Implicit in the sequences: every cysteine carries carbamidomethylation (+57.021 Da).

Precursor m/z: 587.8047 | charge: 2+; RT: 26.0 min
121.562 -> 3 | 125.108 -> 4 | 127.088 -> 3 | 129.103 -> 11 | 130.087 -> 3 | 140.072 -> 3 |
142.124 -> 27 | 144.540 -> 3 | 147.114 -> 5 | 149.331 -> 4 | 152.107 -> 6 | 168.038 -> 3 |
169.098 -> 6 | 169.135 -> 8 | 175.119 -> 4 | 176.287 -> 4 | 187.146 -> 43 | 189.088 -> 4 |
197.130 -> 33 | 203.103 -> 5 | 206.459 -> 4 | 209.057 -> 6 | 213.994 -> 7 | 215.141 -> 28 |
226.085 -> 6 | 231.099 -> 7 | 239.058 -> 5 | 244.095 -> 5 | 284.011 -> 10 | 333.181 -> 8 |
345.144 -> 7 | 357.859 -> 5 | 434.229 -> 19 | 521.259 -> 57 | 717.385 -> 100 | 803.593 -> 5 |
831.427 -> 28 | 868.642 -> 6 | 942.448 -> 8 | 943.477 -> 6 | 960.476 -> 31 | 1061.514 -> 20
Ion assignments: {"y1+ +K": 147.11, "y3+ +GE": 333.18, "y4+ +T": 434.23, "y5+ +S": 521.26, "y7+ +PV": 717.39, "y8+ +N": 831.43, "y9+ +E": 960.48, "y10+ +T": 1061.51, "b2+ +IT": 215.14, "y1-H2O+": 129.10, "y1-NH3+": 130.09, "b2-H2O+": 197.13, "a2+": 187.15, "internal ST": 189.09, "internal TE-CO": 203.10, "internal EN-H2O": 226.09, "internal TE": 231.10, "internal EN": 244.10, "internal TEN": 345.14}
Top candidate: ITENPVSTGEK
Confidence: very strong
Elemental formula: C49H83N13O20; Calculated mass: 1173.5877 Da; Precursor error: +6.1 ppm; Backbone bonds with an ion: 8 of 10; Species: Homo sapiens; Observed mass: 1173.595 Da; Residues whose order the peaks leave open: P5-V6, G9-E10

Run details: Sample from Homo sapiens. The protease used was trypsin. Fragmentation technique: HCD.